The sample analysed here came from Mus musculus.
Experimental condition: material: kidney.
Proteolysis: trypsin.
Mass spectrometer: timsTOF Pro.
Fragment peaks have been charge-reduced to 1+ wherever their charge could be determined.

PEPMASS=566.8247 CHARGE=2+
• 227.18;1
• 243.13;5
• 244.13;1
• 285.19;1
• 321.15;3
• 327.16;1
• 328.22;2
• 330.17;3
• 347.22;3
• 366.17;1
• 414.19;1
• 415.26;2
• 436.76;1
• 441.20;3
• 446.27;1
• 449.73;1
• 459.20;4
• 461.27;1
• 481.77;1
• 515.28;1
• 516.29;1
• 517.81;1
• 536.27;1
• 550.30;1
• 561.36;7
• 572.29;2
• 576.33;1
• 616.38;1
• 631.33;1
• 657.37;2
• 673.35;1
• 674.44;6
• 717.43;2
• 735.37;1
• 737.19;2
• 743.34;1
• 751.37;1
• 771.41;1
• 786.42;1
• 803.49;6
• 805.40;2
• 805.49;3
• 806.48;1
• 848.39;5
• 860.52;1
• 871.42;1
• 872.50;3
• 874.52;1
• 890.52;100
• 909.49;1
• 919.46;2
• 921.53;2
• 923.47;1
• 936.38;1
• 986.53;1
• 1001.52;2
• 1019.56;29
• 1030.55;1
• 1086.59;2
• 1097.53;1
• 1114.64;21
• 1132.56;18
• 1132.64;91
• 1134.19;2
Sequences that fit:
1. LESELK(hib)SLK [90%]
Calculated monoisotopic mass: 1131.6387 Da
Precursor error: -3.4 ppm
Bond coverage: 7 of 8
Source protein: Golgb1 protein (Golgb1, B2RWW2)
Position in protein: 2298-2306
Species: Mus musculus
Measured neutral mass: 1131.635 Da
Explained peaks: 347.22 (y3), 561.36 (y4), 674.44 (y5), 803.49 (y6), 890.52 (y7), 1019.56 (y8), 243.13 (b2), 330.17 (b3), 459.20 (b4), 572.29 (b5), 786.42 (b6), 986.53 (b8), 872.50 (y7-H2O), 436.76 (y7-H2O^2), 441.20 (b4-H2O), 1132.64 (precursor), 328.22 (int LK(hib)), 415.26 (int LK(hib)S)